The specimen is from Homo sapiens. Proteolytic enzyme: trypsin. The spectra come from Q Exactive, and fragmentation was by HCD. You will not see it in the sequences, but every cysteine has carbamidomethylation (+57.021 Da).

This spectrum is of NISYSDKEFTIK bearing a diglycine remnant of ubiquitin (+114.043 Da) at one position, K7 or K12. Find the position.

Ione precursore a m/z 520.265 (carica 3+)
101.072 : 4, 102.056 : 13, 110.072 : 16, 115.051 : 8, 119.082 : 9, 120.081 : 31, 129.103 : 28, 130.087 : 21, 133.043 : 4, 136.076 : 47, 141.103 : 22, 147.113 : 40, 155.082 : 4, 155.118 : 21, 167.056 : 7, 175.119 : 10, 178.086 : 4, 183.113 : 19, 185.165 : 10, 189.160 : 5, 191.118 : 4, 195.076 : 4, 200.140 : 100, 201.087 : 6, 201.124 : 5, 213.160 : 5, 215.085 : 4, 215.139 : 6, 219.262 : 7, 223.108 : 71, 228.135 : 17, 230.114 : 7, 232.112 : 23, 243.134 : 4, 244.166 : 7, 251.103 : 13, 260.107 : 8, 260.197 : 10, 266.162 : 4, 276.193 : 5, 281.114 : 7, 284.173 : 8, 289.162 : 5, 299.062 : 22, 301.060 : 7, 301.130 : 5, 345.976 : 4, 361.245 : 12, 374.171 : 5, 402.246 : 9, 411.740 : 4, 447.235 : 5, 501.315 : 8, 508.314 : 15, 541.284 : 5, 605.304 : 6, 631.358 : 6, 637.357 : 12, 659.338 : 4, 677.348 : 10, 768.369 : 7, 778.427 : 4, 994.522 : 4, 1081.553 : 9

Localization to K7 is in line with y1 at 147.113, y3 at 361.245 and y4 at 508.314; localization to K12 is not. site: K7 | peptide: NISYSDK[GG]EFTIK.

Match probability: 99%
Peak identities:
| m/z | ion |
|---|---|
| 200.140 | a2 |
| 136.076 | imm Y |
| 147.113 | y1 |
| 120.081 | imm F |
| 129.103 | y1-H2O |
| 130.087 | y1-NH3 |
| 228.135 | b2 |
| 508.314 | y4 |
| 102.056 | imm E |
| 361.245 | y3 |
| 637.357 | y5 |
| 260.197 | y2 |
| 1081.553 | y8 |
| 541.284 | y8^2 |
| 994.522 | y7 |